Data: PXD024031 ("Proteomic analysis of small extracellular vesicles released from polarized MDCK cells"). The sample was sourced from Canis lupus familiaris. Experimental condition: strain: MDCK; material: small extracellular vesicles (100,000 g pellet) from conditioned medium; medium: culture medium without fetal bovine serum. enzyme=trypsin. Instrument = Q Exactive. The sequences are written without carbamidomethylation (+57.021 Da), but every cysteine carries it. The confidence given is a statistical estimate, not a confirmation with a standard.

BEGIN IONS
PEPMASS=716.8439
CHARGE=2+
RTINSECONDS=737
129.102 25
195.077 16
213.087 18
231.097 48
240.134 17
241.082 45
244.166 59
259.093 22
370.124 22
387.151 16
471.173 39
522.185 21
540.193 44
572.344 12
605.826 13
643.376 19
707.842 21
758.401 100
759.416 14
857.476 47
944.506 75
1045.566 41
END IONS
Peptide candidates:
1. EEETSVDAAEKPK, probability 99%
Modifications: none
Precursor mass error: +0.2 ppm
Matched intensity: 81%
Backbone bonds with an ion: 8 of 12
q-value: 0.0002
Residues the ladder does not order: A9-K11, P12-K13
Peak annotations: 758.401 [y7+]; 944.506 [y9+]; 244.166 [y2+]; 231.097 [a2+]; 857.476 [y8+]; 241.082 [b2-H2O+]; 1045.566 [y10+]; 471.173 [b4-H2O+]; 129.102 [y1-H2O+]; 259.093 [b2+]; 370.124 [b3-H2O+]; 707.842 [precursor-H2O++]; 643.376 [y6+]; 387.151 [internal DAAE]; 572.344 [y5+]